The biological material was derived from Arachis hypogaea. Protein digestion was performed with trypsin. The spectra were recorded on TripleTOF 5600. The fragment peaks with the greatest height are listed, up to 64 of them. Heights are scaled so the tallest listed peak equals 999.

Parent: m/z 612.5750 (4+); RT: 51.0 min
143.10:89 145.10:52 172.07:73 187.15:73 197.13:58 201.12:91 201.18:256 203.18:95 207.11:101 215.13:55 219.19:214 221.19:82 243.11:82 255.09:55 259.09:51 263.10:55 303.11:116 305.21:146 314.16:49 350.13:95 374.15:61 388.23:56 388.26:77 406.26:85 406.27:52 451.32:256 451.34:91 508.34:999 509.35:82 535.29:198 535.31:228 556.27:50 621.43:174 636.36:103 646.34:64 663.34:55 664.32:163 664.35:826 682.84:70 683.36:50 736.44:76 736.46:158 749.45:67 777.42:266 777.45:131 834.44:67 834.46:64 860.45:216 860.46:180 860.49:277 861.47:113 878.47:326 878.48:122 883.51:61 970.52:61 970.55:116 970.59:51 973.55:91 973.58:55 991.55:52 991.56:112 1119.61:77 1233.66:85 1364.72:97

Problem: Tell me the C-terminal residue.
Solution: K, that is, lysine.

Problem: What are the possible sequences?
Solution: (itraq8)-TEEITLAGNMLSFDIGK(itraq8)
Assignment confidence: 99%

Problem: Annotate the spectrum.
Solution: 508.34 is y2; 664.35 is b3; 777.42 is b4; 451.32 is y1; 535.31 is b2; 860.46 is b5-H2O; 621.43 is y3; 736.46 is y4; 305.21 is whole tag; 878.48 is b5; 303.11 is int(GNM); 970.55 is y6; 991.56 is b6; 636.36 is a3; 1364.72 is b10; 201.12 is int(LS); 973.55 is b6-H2O; 406.26 is b1; 1233.66 is b9; 243.11 is int(AGN); 1119.61 is b8; 172.07 is int(GN); 646.34 is b3-H2O; 883.51 is y5; 263.10 is int(FD); 259.09 is int(EE)